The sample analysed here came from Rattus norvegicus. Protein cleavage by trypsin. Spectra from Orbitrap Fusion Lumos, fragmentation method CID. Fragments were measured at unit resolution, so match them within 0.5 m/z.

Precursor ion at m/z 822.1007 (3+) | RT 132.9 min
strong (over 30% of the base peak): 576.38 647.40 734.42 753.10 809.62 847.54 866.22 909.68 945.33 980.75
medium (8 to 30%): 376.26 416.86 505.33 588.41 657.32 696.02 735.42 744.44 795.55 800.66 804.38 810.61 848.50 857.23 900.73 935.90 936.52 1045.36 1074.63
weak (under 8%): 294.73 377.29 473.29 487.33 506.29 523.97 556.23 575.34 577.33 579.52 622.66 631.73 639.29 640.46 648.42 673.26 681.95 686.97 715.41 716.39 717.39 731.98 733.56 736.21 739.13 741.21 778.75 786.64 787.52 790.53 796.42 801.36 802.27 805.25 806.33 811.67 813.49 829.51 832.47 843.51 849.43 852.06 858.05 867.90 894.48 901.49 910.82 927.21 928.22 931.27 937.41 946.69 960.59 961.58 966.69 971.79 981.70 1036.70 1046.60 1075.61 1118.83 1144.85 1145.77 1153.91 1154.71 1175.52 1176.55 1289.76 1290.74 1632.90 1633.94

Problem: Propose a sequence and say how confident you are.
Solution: [+229.1629]-SRDEDITESQNILSAAEK[+229.1629] - 99%

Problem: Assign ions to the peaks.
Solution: 376.26 y1, 505.33 y2, 576.38 y3, 647.40 y4, 734.42 y5, 847.54 y6, 960.59 y7, 1074.63 y8, 1289.76 y10, 1632.90 y13, 473.29 b2, 294.73 b3^2, 832.47 b5, 416.86 b5^2, 1175.52 b8, 696.02 b10^2, 753.10 b11^2, 809.62 b12^2, 866.22 b13^2, 909.68 b14^2, 945.33 b15^2, 980.75 b16^2, 1045.36 b17^2, 487.33 y2-H2O, 716.39 y5-H2O, 829.51 y6-H2O, 800.66 b12-H2O^2, 857.23 b13-H2O^2, 900.73 b14-H2O^2, 935.90 b15-H2O^2, 804.38 a5, 588.41 b3 or b8^2, 377.29 y1 iso1, 506.29 y2 iso1, 577.33 y3 iso1, 648.42 y4 iso1, 735.42 y5 iso1, 848.50 y6 iso1, 961.58 y7 iso1, 1075.61 y8 iso1, 1176.55 b8 iso1, 1290.74 y10 iso1, 1633.94 y13 iso1

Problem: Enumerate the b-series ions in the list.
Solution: b2, b3, b5, b8, b10, b11, b12, b13, b14, b15, b16 and b17.

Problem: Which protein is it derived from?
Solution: Glutathione S-transferase kappa 1 (Gstk1, P24473), residues 127 to 144.

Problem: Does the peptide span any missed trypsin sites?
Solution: missed=1; after R2.

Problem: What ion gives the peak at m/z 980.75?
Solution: m/z 980.75 is identified as b16^2, representing the first 16 residues (SRDEDITESQNILSAA), charge 2+.